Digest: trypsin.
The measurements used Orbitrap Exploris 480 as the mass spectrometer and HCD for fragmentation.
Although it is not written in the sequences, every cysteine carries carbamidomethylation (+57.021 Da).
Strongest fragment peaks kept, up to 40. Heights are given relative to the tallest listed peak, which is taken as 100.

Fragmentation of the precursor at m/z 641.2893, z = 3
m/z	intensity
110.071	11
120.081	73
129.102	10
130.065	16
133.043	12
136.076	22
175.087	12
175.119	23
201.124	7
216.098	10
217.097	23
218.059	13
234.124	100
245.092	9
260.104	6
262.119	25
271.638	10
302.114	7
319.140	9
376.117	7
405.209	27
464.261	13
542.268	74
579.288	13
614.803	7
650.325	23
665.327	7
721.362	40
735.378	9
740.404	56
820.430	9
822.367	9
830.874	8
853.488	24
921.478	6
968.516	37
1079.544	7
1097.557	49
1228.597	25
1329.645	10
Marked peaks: y1 = 175.12; y3 = 405.21; y4 = 542.27; y4++ = 271.64; y6 = 740.40; y7 = 853.49; y8 = 968.52; y9 = 1097.56; y10 = 1228.60; y10++ = 614.80; y11 = 1329.65; y11++ = 665.33; y14++ = 830.87; b2 = 262.12; b3 = 319.14; y9-H2O = 1079.54; y14-NH3++ = 822.37; b2-NH3 = 245.09; b3-NH3 = 302.11; a2 = 234.12; internal-NT = 216.10; internal-GC = 218.06; internal-MED = 376.12; H immonium = 110.07; F immonium = 120.08; C(cam) immonium = 133.04
First choice: NFGCNTMEDIVVHTER 99%
Chemical formula: C79H124N24O28S2
Theoretical neutral mass: 1920.8458 Da
Precursor mass error: +0.1 ppm
Matched intensity: 75%
Precursor neutral mass: 1920.846 Da
Cleavage: one end was not made by the enzyme